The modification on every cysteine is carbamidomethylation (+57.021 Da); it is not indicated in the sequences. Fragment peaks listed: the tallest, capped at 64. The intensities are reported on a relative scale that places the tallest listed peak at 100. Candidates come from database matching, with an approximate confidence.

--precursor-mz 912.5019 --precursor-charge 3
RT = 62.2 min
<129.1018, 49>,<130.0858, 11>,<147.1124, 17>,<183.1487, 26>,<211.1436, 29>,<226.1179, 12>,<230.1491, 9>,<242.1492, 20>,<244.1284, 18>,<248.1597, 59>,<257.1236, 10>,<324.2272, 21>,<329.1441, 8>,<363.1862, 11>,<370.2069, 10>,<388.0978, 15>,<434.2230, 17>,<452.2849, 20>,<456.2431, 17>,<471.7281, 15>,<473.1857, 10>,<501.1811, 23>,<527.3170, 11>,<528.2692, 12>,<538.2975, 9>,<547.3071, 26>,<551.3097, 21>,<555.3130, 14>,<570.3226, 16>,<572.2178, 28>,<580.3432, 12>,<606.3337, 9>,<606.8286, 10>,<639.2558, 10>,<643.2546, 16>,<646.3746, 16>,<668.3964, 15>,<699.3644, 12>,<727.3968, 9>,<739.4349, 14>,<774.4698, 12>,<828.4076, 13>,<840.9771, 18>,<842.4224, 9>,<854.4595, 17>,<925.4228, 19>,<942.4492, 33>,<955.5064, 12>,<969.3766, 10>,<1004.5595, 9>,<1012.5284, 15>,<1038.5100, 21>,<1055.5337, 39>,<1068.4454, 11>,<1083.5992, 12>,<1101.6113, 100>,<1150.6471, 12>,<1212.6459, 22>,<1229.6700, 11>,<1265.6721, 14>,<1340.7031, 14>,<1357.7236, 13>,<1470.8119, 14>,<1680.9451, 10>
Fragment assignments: 129.1018 [y1-18] | 130.0858 [y1-17] | 147.1124 [y1] | 183.1487 [int(LP-28)] | 211.1436 [int(LP)] | 226.1179 [int(QP)] | 230.1491 [y2-18] | 242.1492 [int(LQ)] | 244.1284 [int(DK)] | 248.1597 [y2] | 257.1236 [int(QQ)] | 324.2272 [int(LPI)] | 329.1441 [b3] | 363.1862 [y3] | 370.2069 [int(LQQ)] | 434.2230 [y4] | 452.2849 [int(PILQ)] | 456.2431 [int(PTEK)] | 471.7281 [b8^2] | 528.2692 [b9^2] | 547.3071 [y5] | 551.3097 [y10^2] | 555.3130 [int(PTEKV)] | 570.3226 [b5] | 580.3432 [int(PILQQ)] | 606.3337 [y11-18^2] | 606.8286 [y11-17^2] | 646.3746 [y6] | 668.3964 [int(PTEKVL)] | 699.3644 [b6] | 727.3968 [y13-17^2] | 774.4698 [y7] | 828.4076 [b7] | 840.9771 [y15^2] | 925.4228 [b8-17] | 942.4492 [b8] | 1004.5595 [y9] | 1038.5100 [b9-17] | 1055.5337 [b9] | 1101.6113 [y10] | 1212.6459 [y11-17] | 1229.6700 [y11] | 1265.6721 [b11] | 1340.7031 [y12-17] | 1357.7236 [y12] | 1470.8119 [y13] | 1680.9451 [y15]
Sequence: [+43.0058]-GLDKLEENLPILQQPTEKVLADTK
Reliability: very high, 99%
Modified residues: carbamylation on the N-terminus; Chemical formula: C120H203N31O41; Monoisotopic mass: 2734.4753 Da; Precursor mass error: +3.1 ppm; Source protein: Perilipin-3 (PLIN3, O60664); Residues: 99-122

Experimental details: The sample under study is from Homo sapiens. Recorded for this sample: clinical group: histologically normal; time: fetal; material: testis; extract: basic reversed-phase peptide fractionation; method: basic reversed-phase fractionation, LTQ Orbitrap Elite; fraction: 29. The proteins underwent trypsin digestion. For these spectra the fragmentation method was HCD.